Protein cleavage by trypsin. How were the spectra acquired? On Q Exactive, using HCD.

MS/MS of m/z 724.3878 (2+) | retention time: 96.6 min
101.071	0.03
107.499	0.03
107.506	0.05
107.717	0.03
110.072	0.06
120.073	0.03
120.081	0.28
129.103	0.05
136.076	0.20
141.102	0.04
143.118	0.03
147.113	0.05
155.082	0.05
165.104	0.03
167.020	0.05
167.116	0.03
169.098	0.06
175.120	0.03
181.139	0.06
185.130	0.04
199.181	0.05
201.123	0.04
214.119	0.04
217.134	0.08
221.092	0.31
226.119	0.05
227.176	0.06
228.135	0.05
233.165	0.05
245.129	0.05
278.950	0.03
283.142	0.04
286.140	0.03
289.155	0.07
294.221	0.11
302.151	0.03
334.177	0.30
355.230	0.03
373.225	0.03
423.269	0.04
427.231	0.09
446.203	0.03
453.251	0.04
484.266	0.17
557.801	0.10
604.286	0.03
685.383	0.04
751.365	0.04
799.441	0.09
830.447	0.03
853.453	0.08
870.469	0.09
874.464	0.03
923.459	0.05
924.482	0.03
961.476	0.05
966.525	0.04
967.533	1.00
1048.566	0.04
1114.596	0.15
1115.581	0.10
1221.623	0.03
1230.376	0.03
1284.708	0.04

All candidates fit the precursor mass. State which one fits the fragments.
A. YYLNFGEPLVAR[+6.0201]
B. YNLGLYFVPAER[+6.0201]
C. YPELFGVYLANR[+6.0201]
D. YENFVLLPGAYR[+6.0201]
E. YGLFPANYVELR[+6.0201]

E: YGLFPANYVELR[+6.0201].

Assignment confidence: very strong, 99%
Labelled peaks:
181.139 y1
294.221 y2
423.269 y3
799.441 y6
870.469 y7
967.533 y8
484.266 y8^2
1114.596 y9
557.801 y9^2
1284.708 y11
221.092 b2
334.177 b3
853.453 y7-NH3
427.231 y7-NH3^2
141.102 internal PA-CO
169.098 internal PA
217.134 internal FP-CO
245.129 internal FP
283.142 internal PAN
446.203 internal PANY
120.081 imm. F
136.076 imm. Y